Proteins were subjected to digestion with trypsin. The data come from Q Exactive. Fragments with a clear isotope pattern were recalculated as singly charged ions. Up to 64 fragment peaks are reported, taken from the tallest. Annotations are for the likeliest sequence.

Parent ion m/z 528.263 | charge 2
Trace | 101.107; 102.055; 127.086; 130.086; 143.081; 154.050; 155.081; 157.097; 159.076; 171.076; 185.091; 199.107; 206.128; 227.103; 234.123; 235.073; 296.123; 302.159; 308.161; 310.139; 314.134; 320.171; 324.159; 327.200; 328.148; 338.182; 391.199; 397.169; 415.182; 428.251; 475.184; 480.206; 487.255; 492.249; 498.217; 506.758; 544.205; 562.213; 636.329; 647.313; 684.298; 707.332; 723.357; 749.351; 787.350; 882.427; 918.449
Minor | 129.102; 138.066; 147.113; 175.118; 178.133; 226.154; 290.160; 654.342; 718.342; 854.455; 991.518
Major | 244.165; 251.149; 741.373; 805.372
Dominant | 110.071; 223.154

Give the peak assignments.
y1 = 147.113 | y2 = 244.165 | y3 = 391.199 | y4 = 492.249 | y6 = 718.342 | y7 = 805.372 | y8 = 918.449 | b2 = 251.149 | b3 = 338.182 | y1-H2O = 129.102 | y1-NH3 = 130.086 | y2-H2O = 226.154 | y3-CH4SO = 327.200 | y4-CH4SO = 428.251 | y6-CH4SO = 654.342 | y7-CH4SO = 741.373 | y8-CH4SO = 854.455 | b3-H2O = 320.171 | b6-H2O = 647.313 | b6-H2O(2+) = 324.159 | a2 = 223.154 | int(SP-CO) = 157.097 | int(SP) = 185.091 | int(PE-CO) = 199.107 | int(PE) = 227.103 | int(SPE-H2O) = 296.123 | int(PET-H2O) = 310.139 | int(SPE) = 314.134 | int(PET) = 328.148 | int(SPET) = 415.182 | int(PETM(ox)) = 475.184 | imm(K) = 101.107 | imm(E) = 102.055 | imm(H) = 110.071

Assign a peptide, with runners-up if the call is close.
1. HISPETM(ox)PK	high

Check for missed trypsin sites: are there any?
None were missed.

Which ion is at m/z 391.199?
For m/z 391.199, the assignment is y3: the last 3 residues (MPK), charge 1+.

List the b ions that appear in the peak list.
b2 and b3.